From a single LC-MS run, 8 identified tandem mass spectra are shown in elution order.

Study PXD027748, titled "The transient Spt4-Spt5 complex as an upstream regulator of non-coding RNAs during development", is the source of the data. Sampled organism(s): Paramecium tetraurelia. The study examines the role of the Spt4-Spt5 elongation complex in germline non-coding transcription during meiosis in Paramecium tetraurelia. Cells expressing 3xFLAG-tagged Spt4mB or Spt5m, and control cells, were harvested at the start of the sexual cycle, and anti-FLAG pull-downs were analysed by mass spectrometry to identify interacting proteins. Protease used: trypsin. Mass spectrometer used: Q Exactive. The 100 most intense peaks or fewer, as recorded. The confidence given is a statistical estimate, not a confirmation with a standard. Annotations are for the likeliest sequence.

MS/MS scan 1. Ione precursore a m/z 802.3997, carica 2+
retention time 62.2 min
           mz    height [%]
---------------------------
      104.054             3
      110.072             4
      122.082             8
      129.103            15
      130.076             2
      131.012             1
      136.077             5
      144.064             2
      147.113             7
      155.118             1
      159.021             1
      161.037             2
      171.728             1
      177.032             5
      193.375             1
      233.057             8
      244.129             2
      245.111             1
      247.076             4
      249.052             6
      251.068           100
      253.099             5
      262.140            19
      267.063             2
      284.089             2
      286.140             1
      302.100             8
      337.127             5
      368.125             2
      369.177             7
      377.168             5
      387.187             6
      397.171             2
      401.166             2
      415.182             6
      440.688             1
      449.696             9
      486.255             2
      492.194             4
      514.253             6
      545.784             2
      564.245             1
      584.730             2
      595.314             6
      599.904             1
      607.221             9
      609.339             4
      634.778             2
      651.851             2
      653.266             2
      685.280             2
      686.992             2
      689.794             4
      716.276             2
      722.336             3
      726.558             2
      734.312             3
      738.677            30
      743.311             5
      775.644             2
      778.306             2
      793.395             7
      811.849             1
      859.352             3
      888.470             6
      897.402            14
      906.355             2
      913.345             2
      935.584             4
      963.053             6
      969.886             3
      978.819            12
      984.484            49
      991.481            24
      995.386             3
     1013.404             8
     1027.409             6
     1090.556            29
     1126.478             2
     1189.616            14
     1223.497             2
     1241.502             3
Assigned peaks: 147.113 is y1 +K, 888.470 is y8, 991.481 is y9 +C, 1090.556 is y10 +V, 545.784 is y10++, 1189.616 is y11 +V, 595.314 is y11++, 651.851 is y12++ +I, 302.100 is b3 +EGD, 415.182 is b4 +I, 514.253 is b5 +V, 129.103 is y1-H2O, 284.089 is b3-H2O, 397.171 is b4-H2O, 387.187 is a4, 486.255 is a5, 793.395 is p-H2O++, 286.140 is internal-GDI
Peptide: EGDIVVCGQCRPLSK
ID confidence: 90%
Not ruled out: -
Calculated monoisotopic mass: 1602.7858 Da
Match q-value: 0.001
Precursor neutral mass: 1602.785 Da

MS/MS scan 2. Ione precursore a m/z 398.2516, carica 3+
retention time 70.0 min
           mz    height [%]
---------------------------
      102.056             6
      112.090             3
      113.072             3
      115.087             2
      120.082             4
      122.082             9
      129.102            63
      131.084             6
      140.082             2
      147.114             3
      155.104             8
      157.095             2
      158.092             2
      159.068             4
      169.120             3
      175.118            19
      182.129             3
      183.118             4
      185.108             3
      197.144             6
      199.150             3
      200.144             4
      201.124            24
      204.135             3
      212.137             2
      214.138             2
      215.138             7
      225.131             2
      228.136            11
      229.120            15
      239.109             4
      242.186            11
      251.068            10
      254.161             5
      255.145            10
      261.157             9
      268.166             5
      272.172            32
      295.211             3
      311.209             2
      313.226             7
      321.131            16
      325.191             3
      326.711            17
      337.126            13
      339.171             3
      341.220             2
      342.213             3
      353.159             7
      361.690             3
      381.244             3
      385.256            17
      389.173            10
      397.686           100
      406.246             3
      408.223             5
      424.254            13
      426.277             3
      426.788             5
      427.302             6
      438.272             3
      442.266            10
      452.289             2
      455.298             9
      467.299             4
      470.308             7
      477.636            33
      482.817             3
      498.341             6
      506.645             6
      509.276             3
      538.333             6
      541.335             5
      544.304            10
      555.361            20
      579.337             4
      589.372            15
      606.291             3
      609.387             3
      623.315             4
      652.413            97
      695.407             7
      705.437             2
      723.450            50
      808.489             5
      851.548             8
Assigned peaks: 175.118 is y1 +R, 272.172 is y2 +P, 385.256 is y3 +I, 498.341 is y4 +I, 555.361 is y5 +G, 652.413 is y6 +P, 326.711 is y6++, 723.450 is y7 +A, 851.548 is y8 +K, 426.277 is y8++, 482.817 is y9++ +L, 229.120 is b2 +VE, 541.335 is b5 +LKA, 695.407 is b7 +PG, 808.489 is b8 +I, 158.092 is y1-NH3, 254.161 is y2-H2O, 255.145 is y2-NH3, 538.333 is y5-NH3, 452.289 is b4-H2O, 201.124 is a2, 242.186 is internal-LK, 268.166 is internal-PGI, 313.226 is internal-LKA, 442.266 is internal-ELKA, 102.056 is immonium E
Peptide: VELKAPGIIPR
ID confidence: 99%
Not ruled out: -
Calculated monoisotopic mass: 1191.7339 Da
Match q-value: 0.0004
Precursor neutral mass: 1191.733 Da

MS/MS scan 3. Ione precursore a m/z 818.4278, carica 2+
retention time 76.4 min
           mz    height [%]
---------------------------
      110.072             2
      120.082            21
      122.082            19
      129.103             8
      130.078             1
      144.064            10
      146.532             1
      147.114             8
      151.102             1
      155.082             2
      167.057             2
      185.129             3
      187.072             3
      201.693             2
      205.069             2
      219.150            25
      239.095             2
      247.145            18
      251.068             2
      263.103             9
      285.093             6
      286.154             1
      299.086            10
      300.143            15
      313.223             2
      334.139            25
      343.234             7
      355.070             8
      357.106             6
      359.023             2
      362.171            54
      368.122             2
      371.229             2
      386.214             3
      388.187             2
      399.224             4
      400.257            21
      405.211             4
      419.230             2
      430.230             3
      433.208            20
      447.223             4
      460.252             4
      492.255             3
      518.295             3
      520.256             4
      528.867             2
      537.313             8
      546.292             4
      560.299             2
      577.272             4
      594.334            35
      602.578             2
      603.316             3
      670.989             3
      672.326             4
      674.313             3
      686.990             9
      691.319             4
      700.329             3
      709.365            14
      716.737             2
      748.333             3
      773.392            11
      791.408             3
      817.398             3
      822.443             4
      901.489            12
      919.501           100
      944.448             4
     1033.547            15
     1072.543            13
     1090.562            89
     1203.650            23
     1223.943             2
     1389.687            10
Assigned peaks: 147.114 is y1 +K, 343.234 is y3 +PV, 400.257 is y4 +G, 537.313 is y5 +H, 594.334 is y6 +G, 709.365 is y7 +D, 822.443 is y8 +I, 919.501 is y9 +P, 460.252 is y9++, 1033.547 is y10 +N, 1090.562 is y11 +G, 1203.650 is y12 +L, 1389.687 is y14 +DA, 247.145 is b2 +VF, 362.171 is b3 +D, 433.208 is b4 +A, 546.292 is b5 +L, 603.316 is b6 +G, 129.103 is y1-H2O, 901.489 is y9-H2O, 1072.543 is y11-H2O, 700.329 is b7-NH3, 219.150 is a2, 405.211 is a4, 518.295 is a5, 155.082 is internal-GP, 185.129 is internal-AL, 187.072 is internal-DA, 263.103 is internal-FD, 334.139 is internal-FDA, 447.223 is internal-FDAL, 520.256 is internal-PIDGH, 577.272 is internal-PIDGHG, 110.072 is immonium H, 120.082 is immonium F
Peptide: VFDALGNPIDGHGPVK
ID confidence: 99%
Not ruled out: -
Calculated monoisotopic mass: 1634.8417 Da
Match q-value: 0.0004
Precursor neutral mass: 1634.841 Da

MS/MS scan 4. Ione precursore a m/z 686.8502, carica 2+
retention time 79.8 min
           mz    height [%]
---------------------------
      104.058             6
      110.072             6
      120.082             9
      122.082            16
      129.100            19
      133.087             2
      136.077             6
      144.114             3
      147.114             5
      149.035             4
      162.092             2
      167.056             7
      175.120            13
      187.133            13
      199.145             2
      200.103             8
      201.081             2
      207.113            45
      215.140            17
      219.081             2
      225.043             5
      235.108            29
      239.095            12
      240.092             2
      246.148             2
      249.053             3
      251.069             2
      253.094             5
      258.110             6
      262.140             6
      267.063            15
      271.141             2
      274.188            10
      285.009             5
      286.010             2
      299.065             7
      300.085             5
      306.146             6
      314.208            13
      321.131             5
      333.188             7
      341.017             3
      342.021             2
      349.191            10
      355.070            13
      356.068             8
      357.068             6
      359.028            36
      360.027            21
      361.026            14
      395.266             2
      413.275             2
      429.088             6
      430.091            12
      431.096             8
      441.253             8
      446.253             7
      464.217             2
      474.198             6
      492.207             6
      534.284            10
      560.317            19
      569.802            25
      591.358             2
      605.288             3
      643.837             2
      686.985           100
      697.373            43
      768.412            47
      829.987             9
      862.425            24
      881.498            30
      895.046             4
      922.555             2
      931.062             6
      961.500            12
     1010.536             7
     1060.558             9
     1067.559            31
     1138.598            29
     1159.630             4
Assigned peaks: 175.120 is y1 +R, 333.188 is y3 +SA, 560.317 is y5 +NL, 697.373 is y6 +H, 349.191 is y6++, 768.412 is y7 +A, 881.498 is y8 +L, 441.253 is y8++, 1010.536 is y9 +E, 1067.559 is y10 +G, 534.284 is y10++, 1138.598 is y11 +A, 569.802 is y11++, 235.108 is b2 +SF, 306.146 is b3 +A, 492.207 is b5 +GE, 605.288 is b6 +L, 464.217 is b9++ +AHN, 474.198 is b5-H2O, 207.113 is a2, 258.110 is internal-AGE, 110.072 is immonium H, 120.082 is immonium F
Peptide: SFAGELAHNLSAR
ID confidence: 99%
Not ruled out: -
Calculated monoisotopic mass: 1371.6895 Da
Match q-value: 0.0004
Source protein: Chromosome undetermined scaffold_15, whole genome shotgun sequence (GSPATT00006541001, A0C5H5)
Species: Paramecium tetraurelia
Precursor neutral mass: 1371.686 Da

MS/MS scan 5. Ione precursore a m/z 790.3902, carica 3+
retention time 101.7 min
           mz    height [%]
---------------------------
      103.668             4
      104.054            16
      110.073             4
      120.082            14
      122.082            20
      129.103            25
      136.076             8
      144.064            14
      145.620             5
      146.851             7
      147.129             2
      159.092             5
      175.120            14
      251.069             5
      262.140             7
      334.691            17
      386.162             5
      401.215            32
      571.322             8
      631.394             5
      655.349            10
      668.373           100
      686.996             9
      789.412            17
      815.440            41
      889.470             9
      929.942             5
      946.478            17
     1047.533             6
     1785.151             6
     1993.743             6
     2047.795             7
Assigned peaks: 175.120 is y1 +R, 401.215 is y3 +PE, 571.322 is y5 +GI, 668.373 is y6 +P, 334.691 is y6++, 815.440 is y7 +F, 946.478 is y8 +M, 1047.533 is y9 +T, 889.470 is b8, 104.054 is immonium M, 120.082 is immonium F, 136.076 is immonium Y
Peptide: KDLYGNVVMSGGTTMFPGIPER
ID confidence: 90%
Not ruled out: -
Calculated monoisotopic mass: 2368.1555 Da
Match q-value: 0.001
Precursor neutral mass: 2368.149 Da

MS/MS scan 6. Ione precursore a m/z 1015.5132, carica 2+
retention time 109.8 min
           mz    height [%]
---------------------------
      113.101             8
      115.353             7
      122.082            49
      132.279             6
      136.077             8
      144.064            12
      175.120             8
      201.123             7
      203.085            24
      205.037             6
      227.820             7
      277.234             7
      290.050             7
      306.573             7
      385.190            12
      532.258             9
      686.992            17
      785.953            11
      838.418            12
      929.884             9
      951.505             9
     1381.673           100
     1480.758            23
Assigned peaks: 175.120 is y1 +R, 838.418 is y6, 951.505 is y7 +I, 1381.673 is y12, 1480.758 is y13 +V, 203.085 is b2 +MA, 385.190 is b4-H2O, 532.258 is b5-H2O, 201.123 is internal-VT
Peptide: MAVTFVGNSTAIQEMFKR
ID confidence: 90%
Not ruled out: -
Calculated monoisotopic mass: 2029.0125 Da
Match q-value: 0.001
Precursor neutral mass: 2029.012 Da

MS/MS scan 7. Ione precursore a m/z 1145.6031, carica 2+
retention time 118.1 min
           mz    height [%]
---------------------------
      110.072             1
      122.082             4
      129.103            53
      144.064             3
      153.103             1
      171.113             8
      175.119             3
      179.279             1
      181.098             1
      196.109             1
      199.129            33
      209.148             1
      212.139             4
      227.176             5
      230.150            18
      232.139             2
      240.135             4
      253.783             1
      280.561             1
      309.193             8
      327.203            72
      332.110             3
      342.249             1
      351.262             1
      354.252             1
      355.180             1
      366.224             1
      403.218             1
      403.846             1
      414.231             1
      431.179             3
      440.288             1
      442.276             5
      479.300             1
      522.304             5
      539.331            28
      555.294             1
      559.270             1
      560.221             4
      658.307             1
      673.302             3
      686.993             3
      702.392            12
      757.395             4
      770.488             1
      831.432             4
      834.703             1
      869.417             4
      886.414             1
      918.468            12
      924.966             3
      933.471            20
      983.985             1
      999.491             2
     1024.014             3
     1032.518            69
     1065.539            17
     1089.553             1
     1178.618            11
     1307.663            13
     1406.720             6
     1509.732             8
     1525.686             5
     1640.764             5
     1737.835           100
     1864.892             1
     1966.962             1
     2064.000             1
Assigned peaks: 175.119 is y1 +R, 232.139 is y2 +G, 442.276 is y4 +PL, 539.331 is y5 +P, 702.392 is y6 +Y, 831.432 is y7 +E, 918.468 is y8 +S, 1065.539 is y9 +F, 1178.618 is y10 +I, 1307.663 is y11 +E, 1406.720 is y12 +V, 1509.732 is y13 +C, 1640.764 is y14 +M, 1737.835 is y15 +P, 869.417 is y15++, 933.471 is y16++ +K, 1966.962 is y17 +T, 983.985 is y17++, 2064.000 is y18 +P, 1032.518 is y18++, 227.176 is b2 +LI, 924.966 is b16++, 522.304 is y5-NH3, 1024.014 is y18-NH3++, 171.113 is internal-LG, 212.139 is internal-TK-H2O, 230.150 is internal-TK, 309.193 is internal-PTK-H2O, 327.203 is internal-PTK, 332.110 is internal-PMC, 431.179 is internal-PMCV, 440.288 is internal-IPTK, 555.294 is internal-PTKPM, 560.221 is internal-PMCVE, 658.307 is internal-PTKPMC, 673.302 is internal-PMCVEI
Peptide: LIPTKPMCVEIFSEYPPLGR
ID confidence: 99%
Not ruled out: -
Calculated monoisotopic mass: 2289.1901 Da
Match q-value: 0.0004
Precursor neutral mass: 2289.192 Da

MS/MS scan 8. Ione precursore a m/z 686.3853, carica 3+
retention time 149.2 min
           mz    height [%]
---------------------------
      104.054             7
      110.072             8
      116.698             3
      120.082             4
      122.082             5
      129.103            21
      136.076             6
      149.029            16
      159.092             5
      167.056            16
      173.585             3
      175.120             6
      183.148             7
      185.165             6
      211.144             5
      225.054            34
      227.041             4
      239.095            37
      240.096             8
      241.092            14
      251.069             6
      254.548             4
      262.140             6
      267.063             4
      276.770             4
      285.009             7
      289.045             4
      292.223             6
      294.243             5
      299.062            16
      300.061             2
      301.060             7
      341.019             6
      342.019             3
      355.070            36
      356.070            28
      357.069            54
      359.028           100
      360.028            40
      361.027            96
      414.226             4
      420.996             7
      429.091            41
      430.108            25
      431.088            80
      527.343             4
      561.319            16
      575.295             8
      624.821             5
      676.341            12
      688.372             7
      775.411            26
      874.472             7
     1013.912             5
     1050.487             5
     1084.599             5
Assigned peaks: 175.120 is y1 +R, 561.319 is y5, 676.341 is y6 +D, 775.411 is y7 +V, 1084.599 is y10 +PLV, 874.472 is b8, 185.165 is a2, 104.054 is immonium M, 120.082 is immonium F
Peptide: VILQDFTGVPLVVDLAAMR
ID confidence: 90%
Not ruled out: -
Calculated monoisotopic mass: 2056.1391 Da
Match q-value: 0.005
Precursor neutral mass: 2056.134 Da